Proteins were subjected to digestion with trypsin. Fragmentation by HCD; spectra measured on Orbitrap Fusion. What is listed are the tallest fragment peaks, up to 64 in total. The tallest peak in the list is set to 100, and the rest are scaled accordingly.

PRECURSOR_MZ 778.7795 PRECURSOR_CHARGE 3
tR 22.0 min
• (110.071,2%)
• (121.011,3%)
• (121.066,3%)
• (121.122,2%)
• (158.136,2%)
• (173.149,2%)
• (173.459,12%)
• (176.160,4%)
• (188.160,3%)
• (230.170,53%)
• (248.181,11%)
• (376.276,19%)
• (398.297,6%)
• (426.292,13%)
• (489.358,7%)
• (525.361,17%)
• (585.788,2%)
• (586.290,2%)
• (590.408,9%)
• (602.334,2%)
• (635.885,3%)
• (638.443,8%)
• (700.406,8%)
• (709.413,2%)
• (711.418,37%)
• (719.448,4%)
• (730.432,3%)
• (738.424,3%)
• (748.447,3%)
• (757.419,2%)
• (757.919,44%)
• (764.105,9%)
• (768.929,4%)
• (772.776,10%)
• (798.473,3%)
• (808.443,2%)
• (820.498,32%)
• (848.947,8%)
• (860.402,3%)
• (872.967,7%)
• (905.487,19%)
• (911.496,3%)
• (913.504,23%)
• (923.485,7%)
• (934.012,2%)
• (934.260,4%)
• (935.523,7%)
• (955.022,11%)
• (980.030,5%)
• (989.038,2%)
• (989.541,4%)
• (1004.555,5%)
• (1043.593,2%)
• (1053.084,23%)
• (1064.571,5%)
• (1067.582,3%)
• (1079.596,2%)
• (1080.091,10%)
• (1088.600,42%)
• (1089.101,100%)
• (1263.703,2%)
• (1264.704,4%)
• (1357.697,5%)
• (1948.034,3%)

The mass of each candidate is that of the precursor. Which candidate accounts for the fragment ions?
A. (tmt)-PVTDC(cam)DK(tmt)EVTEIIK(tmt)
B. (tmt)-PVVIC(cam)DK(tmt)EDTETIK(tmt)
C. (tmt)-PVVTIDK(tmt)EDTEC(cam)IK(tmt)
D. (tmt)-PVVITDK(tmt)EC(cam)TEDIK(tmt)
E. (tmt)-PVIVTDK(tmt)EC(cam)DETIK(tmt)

B, sequence (tmt)-PVVIC(cam)DK(tmt)EDTETIK(tmt). Matching b and y ions: 7 for A, 25 for B, 9 for C, 11 for D and 13 for E.

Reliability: firm
Annotated peaks: {"whole tag": 230.170, "b9++": 757.919, "y8++": 711.418, "y5+": 820.498, "b6+": 913.504, "y1+": 376.276, "y11++": 905.487, "b3+": 525.361, "b2+": 426.292, "y12++": 955.022, "prec-H2O+++": 772.776, "y3+": 590.408, "b4+": 638.443, "b8++": 700.406, "y10++": 848.947, "y2+": 489.358, "y6+": 935.523, "b11++": 872.967, "b12++": 923.485, "a2+": 398.297, "y7+": 1064.571, "y13++": 1004.555, "b13++": 980.030, "y4+": 719.448, "y9++": 768.929, "b7++": 635.885, "b5+": 798.473, "b10++": 808.443, "int(DK(tmt)E)": 602.334}